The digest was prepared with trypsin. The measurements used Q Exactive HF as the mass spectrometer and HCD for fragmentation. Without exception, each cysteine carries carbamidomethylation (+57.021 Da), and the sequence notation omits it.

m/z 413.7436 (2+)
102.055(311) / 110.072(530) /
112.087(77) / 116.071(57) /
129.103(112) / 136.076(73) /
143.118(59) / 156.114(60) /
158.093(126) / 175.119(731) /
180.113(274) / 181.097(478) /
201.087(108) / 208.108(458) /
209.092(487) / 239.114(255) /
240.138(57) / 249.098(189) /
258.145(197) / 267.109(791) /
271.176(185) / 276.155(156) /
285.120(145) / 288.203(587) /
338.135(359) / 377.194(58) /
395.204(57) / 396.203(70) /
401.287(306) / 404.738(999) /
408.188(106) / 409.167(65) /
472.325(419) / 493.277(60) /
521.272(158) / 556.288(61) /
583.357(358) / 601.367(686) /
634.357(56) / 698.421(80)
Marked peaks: 404.738: parent-H2O²⁺, 175.119: y1, 601.367: y5, 288.203: y2, 209.092: b2-NH3, 208.108: b2-H2O, 472.325: y4, 338.135: b3-NH3, 583.357: y5-H2O, 102.055: imm. E, 401.287: y3, 271.176: y2-NH3, 521.272: b5-H2O, 158.093: y1-NH3, 201.087: internal EA, 408.188: b4-H2O, 698.421: y6, 112.087: imm. R-NH3, 409.167: b4-NH3, 634.357: b6-H2O
Ranked matches:
- QPEAILR (prob. 0.99)
Modifications: none
Molecular formula: C36H63N11O11
Precursor mass error: +2.2 ppm
Share of listed intensity explained: 64%
Cleavages seen: 6 of 6
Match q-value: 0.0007
Order taken from the database: none